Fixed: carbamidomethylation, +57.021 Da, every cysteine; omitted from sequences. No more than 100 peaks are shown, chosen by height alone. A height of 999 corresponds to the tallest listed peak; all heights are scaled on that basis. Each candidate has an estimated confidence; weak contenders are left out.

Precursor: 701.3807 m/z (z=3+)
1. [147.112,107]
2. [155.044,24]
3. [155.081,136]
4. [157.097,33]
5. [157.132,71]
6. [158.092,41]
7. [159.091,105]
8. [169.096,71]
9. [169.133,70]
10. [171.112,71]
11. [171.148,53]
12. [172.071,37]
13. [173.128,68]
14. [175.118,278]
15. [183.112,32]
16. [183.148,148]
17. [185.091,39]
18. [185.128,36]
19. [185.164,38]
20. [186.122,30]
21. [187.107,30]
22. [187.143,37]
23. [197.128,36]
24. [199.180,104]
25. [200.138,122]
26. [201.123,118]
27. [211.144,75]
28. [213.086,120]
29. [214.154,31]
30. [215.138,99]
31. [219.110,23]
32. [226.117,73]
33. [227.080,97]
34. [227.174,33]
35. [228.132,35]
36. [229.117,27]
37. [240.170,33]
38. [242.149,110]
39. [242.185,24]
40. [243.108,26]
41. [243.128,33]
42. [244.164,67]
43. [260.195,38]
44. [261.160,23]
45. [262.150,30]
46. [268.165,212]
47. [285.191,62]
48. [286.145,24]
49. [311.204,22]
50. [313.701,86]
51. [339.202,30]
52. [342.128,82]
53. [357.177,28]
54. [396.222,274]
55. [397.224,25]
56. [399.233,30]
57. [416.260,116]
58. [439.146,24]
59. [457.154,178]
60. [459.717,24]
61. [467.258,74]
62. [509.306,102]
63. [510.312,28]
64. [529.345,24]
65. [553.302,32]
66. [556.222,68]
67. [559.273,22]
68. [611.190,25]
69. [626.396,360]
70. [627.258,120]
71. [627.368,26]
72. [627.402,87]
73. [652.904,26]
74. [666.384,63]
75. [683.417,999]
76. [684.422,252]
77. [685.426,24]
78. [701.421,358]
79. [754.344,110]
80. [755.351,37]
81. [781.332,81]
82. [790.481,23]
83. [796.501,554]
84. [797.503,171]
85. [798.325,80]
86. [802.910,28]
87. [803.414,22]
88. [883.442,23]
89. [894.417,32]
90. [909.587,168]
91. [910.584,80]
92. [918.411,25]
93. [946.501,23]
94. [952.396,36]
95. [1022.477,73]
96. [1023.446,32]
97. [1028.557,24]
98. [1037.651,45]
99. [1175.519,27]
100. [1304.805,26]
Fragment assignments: 175.118 is y1 +R; 416.260 is y3 +LQ; 529.345 is y4 +I; 626.396 is y5 +P; 313.701 is y5^2+; 683.417 is y6 +G; 796.501 is y7 +L; 909.587 is y8 +I; 1037.651 is y9 +Q; 1304.805 is y12 +PGL; 652.904 is y12^2+; 172.071 is b2 +GN; 798.325 is b8; 952.396 is b10 +PG; 158.092 is y1-17; 399.233 is y3-17; 155.044 is b2-17; 611.190 is b6-17; 1175.519 is b12-18; 155.081 is int(PG); 169.096 is int(AP); 171.112 is int(VA); 183.148 is int(PI-28); 185.091 is int(PD-28); 199.180 is int(IL-28); 211.144 is int(PI); 213.086 is int(PD); 214.154 is int(LQ-28); 226.117 is int(APG); 227.174 is int(IL); 242.149 is int(LQ); 268.165 is int(VAP); 339.202 is int(APGL); 342.128 is int(PDE); 396.222 is int(PGLQ); 457.154 is int(PDED); 509.306 is int(PGLQI); 556.222 is int(PDEDV); 627.258 is int(PDEDVA); 397.224 is int(PGLQ) 13C; 510.312 is int(PGLQI) 13C; 627.402 is y5 13C; 684.422 is y6 13C; 685.426 is y6 13C2; 797.503 is y7 13C; 910.584 is y8 13C
Sequence: GNPDEDVAPGLQILGPILQR (confident, 99%)
Formula: C92H152N26O30
Precursor mass error: +1.7 ppm
Explained intensity: 67%
Bonds covered: 11 of 19
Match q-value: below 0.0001
Protein: Rab GDP dissociation inhibitor (PTTT1_LOCUS21044, A0A8J9S678)
Organism: Phaeodactylum tricornutum

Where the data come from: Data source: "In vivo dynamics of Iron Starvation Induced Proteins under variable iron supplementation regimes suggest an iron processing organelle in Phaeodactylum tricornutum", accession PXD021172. The sample is from Phaeodactylum tricornutum. Sample conditions: material: cells. Proteolytic enzyme: trypsin. Instrument: Q Exactive Plus.